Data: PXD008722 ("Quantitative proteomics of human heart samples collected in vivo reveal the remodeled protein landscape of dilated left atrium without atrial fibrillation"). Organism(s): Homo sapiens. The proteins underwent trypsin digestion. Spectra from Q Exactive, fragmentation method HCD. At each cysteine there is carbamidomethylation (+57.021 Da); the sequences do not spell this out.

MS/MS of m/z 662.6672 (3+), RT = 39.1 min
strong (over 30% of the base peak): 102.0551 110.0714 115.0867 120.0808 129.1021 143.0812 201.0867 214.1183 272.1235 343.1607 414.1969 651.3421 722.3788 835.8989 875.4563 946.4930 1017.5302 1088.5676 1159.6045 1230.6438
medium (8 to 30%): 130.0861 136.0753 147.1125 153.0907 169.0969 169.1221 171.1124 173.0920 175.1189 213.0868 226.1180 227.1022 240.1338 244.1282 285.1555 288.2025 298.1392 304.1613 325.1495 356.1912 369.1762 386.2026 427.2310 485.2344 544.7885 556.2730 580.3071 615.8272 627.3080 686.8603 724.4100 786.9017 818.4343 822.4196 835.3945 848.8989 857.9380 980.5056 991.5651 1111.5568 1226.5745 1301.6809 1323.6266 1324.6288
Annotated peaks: 175.12 [y1]; 304.16 [y2]; 818.43 [y7]; 875.46 [y8]; 946.49 [y9]; 1017.53 [y10]; 1088.57 [y11]; 544.79 [y11^2]; 1159.60 [y12]; 580.31 [y12^2]; 1230.64 [y13]; 615.83 [y13^2]; 1301.68 [y14]; 651.34 [y14^2]; 686.86 [y15^2]; 722.38 [y16^2]; 786.90 [y17^2]; 822.42 [y18^2]; 857.94 [y19^2]; 143.08 [b2]; 272.12 [b3]; 343.16 [b4]; 414.20 [b5]; 325.15 [b4-H2O]; 115.09 [a2]; 244.13 [a3]; 386.20 [a5]; 173.09 [int(AE-CO)]; 201.09 [int(AE)]; 214.12 [int(AAA)]; 285.16 [int(AAAA)]; 102.06 [immonium E]
ID: AAEAAEAAAAAAAAGSGKLEER
Match probability: 99%
Close rivals: n/a
Precursor error: -0.8 ppm | Share of listed intensity explained: 63% | Cleavages seen: 16 of 21 | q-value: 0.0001 | Protein match: Zinc finger TRAF-type-containing protein 1 (ZFTRAF1, P0DTL6) | Residues: 83-104 | Protein's organism: Homo sapiens | Observed mass: 1984.980 Da | Residues the ladder does not order: S16-E20